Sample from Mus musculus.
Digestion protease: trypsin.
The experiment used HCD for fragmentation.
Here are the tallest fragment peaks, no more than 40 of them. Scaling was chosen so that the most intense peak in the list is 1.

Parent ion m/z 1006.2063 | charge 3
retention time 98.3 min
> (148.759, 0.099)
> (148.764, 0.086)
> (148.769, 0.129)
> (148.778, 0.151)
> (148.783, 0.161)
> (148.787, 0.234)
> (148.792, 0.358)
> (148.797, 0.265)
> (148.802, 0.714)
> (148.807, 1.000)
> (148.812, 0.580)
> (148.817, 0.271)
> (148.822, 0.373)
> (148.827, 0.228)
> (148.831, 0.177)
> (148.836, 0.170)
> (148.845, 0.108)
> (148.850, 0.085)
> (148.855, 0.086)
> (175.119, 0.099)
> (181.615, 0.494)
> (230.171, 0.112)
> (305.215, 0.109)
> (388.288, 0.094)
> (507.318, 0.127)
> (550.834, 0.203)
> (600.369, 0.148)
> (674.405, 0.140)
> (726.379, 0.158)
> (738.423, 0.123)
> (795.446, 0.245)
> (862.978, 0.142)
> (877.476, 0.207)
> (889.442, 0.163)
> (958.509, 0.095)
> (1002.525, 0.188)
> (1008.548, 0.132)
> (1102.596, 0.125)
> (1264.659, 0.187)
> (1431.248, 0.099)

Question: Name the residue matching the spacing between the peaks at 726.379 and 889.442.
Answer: The separation is 163.063, consistent with tyrosine (Y) at residue mass 163.063.

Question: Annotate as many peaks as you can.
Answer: 175.119: y1; 305.215: cleaved tag; 507.318: b3++; 550.834: b4++; 600.369: b5++; 726.379: y6; 738.423: b7++; 795.446: b8++; 889.442: y7; 958.509: b10++; 1002.525: y8; 1264.659: y10

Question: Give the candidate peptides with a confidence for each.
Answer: [TMTpro]-FK[TMTpro]ESVFENYYVIYSSTLYR
Match confidence: confident

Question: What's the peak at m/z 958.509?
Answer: m/z 958.509: b10++, the first 10 residues (FKESVFENYY), charge 2+.

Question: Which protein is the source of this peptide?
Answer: Fibroblast growth factor 12 (Fgf12, P61329), residues 147 to 165.

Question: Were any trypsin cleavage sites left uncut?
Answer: Missed cleavage count: 1; located after K2.